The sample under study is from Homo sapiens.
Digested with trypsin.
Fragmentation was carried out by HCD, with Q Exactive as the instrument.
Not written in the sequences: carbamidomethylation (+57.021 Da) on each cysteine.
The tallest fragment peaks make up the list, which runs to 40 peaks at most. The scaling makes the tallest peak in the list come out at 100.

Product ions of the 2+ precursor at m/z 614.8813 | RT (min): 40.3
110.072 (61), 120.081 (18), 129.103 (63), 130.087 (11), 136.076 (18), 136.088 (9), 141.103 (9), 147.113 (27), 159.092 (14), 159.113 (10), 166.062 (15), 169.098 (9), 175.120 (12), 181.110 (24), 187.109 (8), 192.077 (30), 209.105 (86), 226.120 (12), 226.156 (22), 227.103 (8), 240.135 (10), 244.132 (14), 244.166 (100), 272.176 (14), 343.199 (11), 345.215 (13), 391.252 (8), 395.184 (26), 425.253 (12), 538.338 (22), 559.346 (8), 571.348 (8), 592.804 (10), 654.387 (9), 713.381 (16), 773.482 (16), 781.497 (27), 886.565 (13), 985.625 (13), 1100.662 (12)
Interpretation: KDVLTITLTPK
Certainty: 99%
Lower-ranked matches: none found
Mods: none; Formula: C56H101N13O17; Backbone bonds with an ion: 8 of 10
Fragment assignments:
y2: 244.166
y1-H2O: 129.103
y1: 147.113
y2-H2O: 226.156
y7: 773.482
b2: 244.132
y9: 985.625
y3: 345.215
y8: 886.565
b2-H2O: 226.120
y10: 1100.662
y1-NH3: 130.087
b3: 343.199
y5: 559.346
b2-NH3: 227.103